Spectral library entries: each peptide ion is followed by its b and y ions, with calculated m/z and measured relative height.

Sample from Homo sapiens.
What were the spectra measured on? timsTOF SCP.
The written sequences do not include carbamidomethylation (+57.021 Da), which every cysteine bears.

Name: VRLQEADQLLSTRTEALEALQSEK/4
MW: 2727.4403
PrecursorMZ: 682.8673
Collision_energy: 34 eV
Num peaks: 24
349.203 93 b6^2
369.261 69 b3
406.717 93 b7^2
470.746 62 b8^2
491.246 64 y4
497.319 44 b4
527.288 88 b9^2
559.290 54 y10^2
604.330 49 y5
626.362 45 b5
627.346 43 b11^2
675.367 36 y6
697.399 23 b6
738.389 80 y13^2
781.905 57 y14^2
804.410 59 y7
812.426 28 b7
838.447 100 y15^2
894.989 84 y16^2
906.484 61 b16^2
940.485 60 b8
959.018 60 y17^2
963.026 68 b17^2
1053.569 48 b9

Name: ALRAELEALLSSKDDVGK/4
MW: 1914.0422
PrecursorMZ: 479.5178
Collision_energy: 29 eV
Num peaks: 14
341.230 19 b3
412.267 49 b4
418.211 58 y8^2
474.753 97 y9^2
531.295 58 y10^2
533.257 46 y5
541.309 100 b5
654.393 17 b6
661.352 41 y6
748.384 58 y7
783.436 41 b7
835.416 43 y8
854.473 40 b8
967.557 21 b9

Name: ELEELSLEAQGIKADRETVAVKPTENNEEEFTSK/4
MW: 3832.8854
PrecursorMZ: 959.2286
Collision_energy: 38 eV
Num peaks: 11
372.177 34 b3
501.219 56 b4
614.303 32 b5
701.335 94 b6
776.860 96 y13^2
943.462 79 b8
961.971 14 y17^2
1014.499 7 b9
1097.475 38 y9
1141.597 77 b21^2
1199.579 100 b11

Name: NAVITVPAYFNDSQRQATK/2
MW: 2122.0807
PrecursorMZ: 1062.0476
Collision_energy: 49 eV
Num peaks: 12
285.156 100 b3
398.240 99 b4
447.256 24 y4
499.287 81 b5
598.356 32 b6
603.357 25 y5
695.409 34 b7
731.416 23 y6
766.446 46 b8
818.448 23 y7
1047.518 34 y9
1525.739 6 y13

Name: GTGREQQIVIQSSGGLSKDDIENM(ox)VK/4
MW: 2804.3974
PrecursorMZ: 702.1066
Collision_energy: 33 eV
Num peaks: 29
315.154 55 b6^2
372.199 48 b4
379.183 69 b7^2
393.217 55 y3
435.725 100 b8^2
485.259 100 b9^2
501.242 34 b5
507.260 75 y4
541.801 52 b10^2
597.787 45 y10^2
629.300 47 b6
636.302 39 y5
649.347 69 b12^2
654.329 31 y11^2
682.840 25 y12^2
711.351 37 y13^2
754.867 39 y14^2
757.359 80 b7
798.383 72 y15^2
862.412 33 y16^2
864.413 27 y7
870.443 87 b8
918.954 48 y17^2
968.488 91 y18^2
969.511 40 b9
971.503 34 b19^2
1082.595 5 b10
1089.060 24 y20^2
1194.567 38 y10

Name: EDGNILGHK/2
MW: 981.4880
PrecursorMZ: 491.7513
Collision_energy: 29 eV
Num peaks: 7
341.193 100 y3
454.277 86 y4
529.225 51 b5
567.361 31 y5
681.404 51 y6
738.426 55 y7
853.453 53 y8